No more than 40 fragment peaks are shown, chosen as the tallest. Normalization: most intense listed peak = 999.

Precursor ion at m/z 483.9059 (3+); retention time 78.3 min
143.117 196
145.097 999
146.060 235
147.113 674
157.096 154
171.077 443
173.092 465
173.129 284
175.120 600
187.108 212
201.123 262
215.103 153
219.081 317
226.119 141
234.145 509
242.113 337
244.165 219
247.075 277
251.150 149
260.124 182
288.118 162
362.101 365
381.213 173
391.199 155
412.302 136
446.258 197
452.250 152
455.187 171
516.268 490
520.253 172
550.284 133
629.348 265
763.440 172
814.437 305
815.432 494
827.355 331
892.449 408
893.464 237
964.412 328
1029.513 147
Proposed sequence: ISTAIHDMEAFSK
Estimated probability: 0.99
Modifications: none; Error: -0.8 ppm; Explained intensity: 27%; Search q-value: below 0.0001; Protein match: Deoxynucleoside triphosphate triphosphohydrolase SAMHD1 (Samhd1, D3Z898); Residues: 414-426; Neutral mass: 1448.696 Da
Fragment assignments:
147.113 → y_1+
234.145 → y_2+
381.213 → y_3+
452.250 → y_4+
827.355 → y_7+
964.412 → y_8+
201.123 → b_2+
173.129 → a_2+
242.113 → int STA-H2O
260.124 → int STA

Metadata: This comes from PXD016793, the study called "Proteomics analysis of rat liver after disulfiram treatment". The biological material was derived from Rattus norvegicus. The sample: strain: Sprague-Dawley; material: liver; treatment: disulfiram; dose: 100 mg/kg body weight; medium: standard diet; time: 12 weeks. The proteins underwent trypsin digestion. Mass spectrometer: Q Exactive. Fragmentation method: HCD.